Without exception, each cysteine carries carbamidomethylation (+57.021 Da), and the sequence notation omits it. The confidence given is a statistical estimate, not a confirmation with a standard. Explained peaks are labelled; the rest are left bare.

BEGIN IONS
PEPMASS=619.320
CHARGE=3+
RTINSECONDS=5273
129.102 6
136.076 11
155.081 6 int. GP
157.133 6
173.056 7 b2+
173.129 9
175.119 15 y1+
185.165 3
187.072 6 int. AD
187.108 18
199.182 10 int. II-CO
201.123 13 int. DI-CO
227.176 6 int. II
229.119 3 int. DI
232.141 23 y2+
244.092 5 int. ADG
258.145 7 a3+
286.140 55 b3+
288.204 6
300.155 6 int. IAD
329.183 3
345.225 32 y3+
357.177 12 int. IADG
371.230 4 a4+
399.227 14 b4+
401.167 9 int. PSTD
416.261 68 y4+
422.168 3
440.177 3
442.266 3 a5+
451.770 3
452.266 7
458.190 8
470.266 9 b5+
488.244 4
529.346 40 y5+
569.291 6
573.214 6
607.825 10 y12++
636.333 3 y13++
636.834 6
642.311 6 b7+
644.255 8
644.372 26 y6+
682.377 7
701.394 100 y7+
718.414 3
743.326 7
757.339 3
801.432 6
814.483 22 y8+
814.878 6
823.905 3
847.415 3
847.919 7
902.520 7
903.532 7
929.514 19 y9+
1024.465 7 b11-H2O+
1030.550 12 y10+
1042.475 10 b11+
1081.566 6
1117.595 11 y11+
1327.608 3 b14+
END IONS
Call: GDIIADGPSTDLGDLALGR
Confidence: 99%
Modifications: none
Elemental formula: C78H130N22O30
Matched intensity: 76%
Cleavages seen: 17 of 18

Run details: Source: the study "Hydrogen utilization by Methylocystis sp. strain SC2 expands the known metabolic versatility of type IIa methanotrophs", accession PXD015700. organism=Methylocystis hydrogenophila. Experimental condition: strain: SC2; material: cells. Protease used: trypsin. Note that the instrument was Q Exactive.